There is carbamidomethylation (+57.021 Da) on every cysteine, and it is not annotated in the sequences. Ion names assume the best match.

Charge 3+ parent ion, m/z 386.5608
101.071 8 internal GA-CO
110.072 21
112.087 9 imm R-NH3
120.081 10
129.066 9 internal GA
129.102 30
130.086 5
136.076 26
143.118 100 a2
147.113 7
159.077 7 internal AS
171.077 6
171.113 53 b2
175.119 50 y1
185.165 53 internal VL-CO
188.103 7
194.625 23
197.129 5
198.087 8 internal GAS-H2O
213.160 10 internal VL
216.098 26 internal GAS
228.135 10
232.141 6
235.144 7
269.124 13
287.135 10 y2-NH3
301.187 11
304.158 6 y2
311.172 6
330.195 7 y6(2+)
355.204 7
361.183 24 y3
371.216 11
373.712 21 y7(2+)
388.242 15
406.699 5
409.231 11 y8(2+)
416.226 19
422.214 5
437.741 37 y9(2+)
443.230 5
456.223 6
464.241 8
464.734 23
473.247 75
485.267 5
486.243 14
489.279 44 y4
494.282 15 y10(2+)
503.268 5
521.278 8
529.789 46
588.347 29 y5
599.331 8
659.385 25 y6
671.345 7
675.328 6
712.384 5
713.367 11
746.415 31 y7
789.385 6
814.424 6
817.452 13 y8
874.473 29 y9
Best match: AVLGASAVKGER (0.99)
Precursor error: +3.6 ppm
Bonds covered: 10 of 11
Source protein: Nucleoplasmin core domain-containing protein (DPMN_165307, A0A9D4F0C9)
Position in protein: 44-55
Neutral mass: 1156.661 Da
Order not fixed by the main ion series: A1-V2

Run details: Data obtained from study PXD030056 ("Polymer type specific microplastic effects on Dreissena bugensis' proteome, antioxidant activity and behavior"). Sample from Dreissena rostriformis bugensis. Experimental condition: material: digestive gland. Enzyme: trypsin. Spectra were acquired on Q Exactive HF-X.